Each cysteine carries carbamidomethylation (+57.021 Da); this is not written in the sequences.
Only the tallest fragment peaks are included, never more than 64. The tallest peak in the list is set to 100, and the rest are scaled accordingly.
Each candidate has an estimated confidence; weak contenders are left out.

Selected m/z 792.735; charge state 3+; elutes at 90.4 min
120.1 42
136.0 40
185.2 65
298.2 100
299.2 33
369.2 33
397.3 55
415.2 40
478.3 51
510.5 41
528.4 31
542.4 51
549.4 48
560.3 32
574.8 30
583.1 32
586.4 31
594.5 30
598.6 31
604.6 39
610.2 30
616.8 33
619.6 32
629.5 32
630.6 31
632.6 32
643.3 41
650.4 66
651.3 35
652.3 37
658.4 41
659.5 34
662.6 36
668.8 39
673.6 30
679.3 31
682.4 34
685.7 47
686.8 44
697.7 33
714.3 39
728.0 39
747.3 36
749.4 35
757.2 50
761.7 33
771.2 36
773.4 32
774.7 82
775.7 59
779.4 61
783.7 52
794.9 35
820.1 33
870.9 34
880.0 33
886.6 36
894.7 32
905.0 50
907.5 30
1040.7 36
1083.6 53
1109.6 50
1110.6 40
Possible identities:
#1 ALLVLWDINTQSNEETAGM[Oxidation]VR - firm
Matched intensity: 27%; Bond coverage: 11 of 20; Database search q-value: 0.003; Precursor neutral mass: 2375.183 Da; Order not shown by the fragments: A1-L2, W6-D7, I8-T10, S12-E14, G18-R21
Ions assigned: [(478.3, "y4"), (549.4, "y5"), (650.4, "y6"), (779.4, "y7"), (1109.6, "y10"), (619.6, "y11(2+)"), (783.7, "y14(2+)"), (185.2, "b2"), (298.2, "b3"), (397.3, "b4"), (510.5, "b5"), (651.3, "y6 iso1"), (1110.6, "y10 iso1")]

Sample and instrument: Proteolytic enzyme: trypsin. Tandem mass spectra were obtained on Orbitrap Eclipse. Fragments were measured at unit resolution, so match them within 0.5 m/z.